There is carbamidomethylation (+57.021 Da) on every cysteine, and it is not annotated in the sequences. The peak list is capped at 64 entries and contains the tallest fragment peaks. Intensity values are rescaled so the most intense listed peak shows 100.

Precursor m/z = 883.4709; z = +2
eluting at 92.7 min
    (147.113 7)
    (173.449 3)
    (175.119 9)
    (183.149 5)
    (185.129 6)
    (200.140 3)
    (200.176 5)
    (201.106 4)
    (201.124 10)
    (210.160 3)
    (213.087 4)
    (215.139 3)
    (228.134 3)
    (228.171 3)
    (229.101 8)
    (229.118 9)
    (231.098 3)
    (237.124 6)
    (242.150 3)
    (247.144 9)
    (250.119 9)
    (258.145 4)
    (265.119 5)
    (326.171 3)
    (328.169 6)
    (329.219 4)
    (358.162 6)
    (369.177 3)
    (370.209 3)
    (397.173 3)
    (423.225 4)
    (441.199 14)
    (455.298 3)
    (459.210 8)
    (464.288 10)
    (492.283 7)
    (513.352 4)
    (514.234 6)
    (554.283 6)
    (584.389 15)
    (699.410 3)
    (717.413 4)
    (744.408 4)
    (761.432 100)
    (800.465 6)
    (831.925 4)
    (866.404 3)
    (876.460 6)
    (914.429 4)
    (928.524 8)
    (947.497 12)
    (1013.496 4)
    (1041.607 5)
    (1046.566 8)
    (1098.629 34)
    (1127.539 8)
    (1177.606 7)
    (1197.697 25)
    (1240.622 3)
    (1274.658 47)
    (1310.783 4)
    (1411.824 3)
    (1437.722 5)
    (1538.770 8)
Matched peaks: {"175.119": "y1", "761.432": "y7", "876.460": "y8", "947.497": "y9", "1046.566": "y10", "1177.606": "y11", "1274.658": "y12", "1437.722": "y13", "1538.770": "y14", "228.171": "b2", "329.219": "b3", "492.283": "b4", "744.408": "y7-NH3", "210.160": "b2-H2O", "200.176": "a2", "464.288": "a4", "185.129": "int LA", "201.106": "int PM-CO", "201.124": "int VT", "213.087": "int DP", "229.101": "int PM", "237.124": "int TY-CO", "265.119": "int TY", "328.169": "int PMV", "514.234": "int PMVAD"}
Interpretation: KVTYPMVADPTGFLAR
Estimated confidence: near certain, 99%
Elemental formula: C81H128N20O22S | Precursor mass error: +2.2 ppm | Explained intensity: 54% | Backbone bonds with an ion: 9 of 15 | Source protein: Alkyl hydroperoxide reductase C (ahpC, D5RDF0) | Species: Fusobacterium nucleatum | Observed mass: 1764.927 Da

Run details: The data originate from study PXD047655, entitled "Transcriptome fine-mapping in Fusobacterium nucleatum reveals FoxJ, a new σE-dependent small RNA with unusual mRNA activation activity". The sample was sourced from Fusobacterium nucleatum subsp. nucleatum ATCC 23726. The sample was digested using trypsin. Instrument: Orbitrap Fusion; fragmentation: HCD.